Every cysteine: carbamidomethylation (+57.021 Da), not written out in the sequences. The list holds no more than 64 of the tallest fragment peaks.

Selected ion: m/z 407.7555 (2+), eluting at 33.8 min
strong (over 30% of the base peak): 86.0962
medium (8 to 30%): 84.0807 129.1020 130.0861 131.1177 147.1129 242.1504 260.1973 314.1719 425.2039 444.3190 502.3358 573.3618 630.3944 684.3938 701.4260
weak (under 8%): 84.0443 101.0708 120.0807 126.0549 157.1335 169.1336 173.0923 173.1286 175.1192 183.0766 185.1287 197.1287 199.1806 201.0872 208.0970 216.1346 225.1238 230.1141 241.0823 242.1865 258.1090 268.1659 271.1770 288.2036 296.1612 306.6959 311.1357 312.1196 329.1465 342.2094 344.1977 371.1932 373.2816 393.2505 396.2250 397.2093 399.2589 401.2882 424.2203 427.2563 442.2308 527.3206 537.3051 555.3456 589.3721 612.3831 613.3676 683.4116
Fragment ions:
imm E-18 84.0443
imm K-17 84.0807
imm L/I 86.0962
imm Q 101.0708
y1-18 129.1020
y1-17 130.0861
y1 147.1129
internal EA-28 173.0923
internal EA-18 183.0766
internal EA 201.0872
b2-17 225.1238
internal QE-28 230.1141
b2 242.1504
y2-18 242.1865
internal QE 258.1090
y2 260.1973
internal EAL-18 296.1612
internal QEA-18 311.1357
internal EAL 314.1719
internal QEA 329.1465
y6-18^2+ 342.2094
b3 371.1932
y3 373.2816
b4-18 424.2203
b4-17 425.2039
internal EALL 427.2563
b4 442.2308
y4 444.3190
b5-18 537.3051
y5-18 555.3456
y5 573.3618
y6-18 683.4116
y6-17 684.3938
y6 701.4260
Rank 1: LQEALLK, confident
Formula: C37H67N9O11; Backbone bonds with an ion: 6 of 6; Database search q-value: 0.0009; Taxon: Pisum sativum
Probably mixed in: IAQTLLR (2+, m/z 407.76): y1 175.1192, b2 185.1287, y2 288.2036, y3 401.2882, y4 502.3358, b5 527.3206, y5 630.3944

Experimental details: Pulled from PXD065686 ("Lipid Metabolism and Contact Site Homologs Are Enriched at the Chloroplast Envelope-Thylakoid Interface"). The sample was prepared from Lathyrus oleraceus. Recorded for this sample: material: chloroplast membrane fraction; extract: sucrose gradient membrane fraction, in-gel tryptic digest. Digestion enzyme: trypsin. Note that the instrument was Orbitrap Eclipse.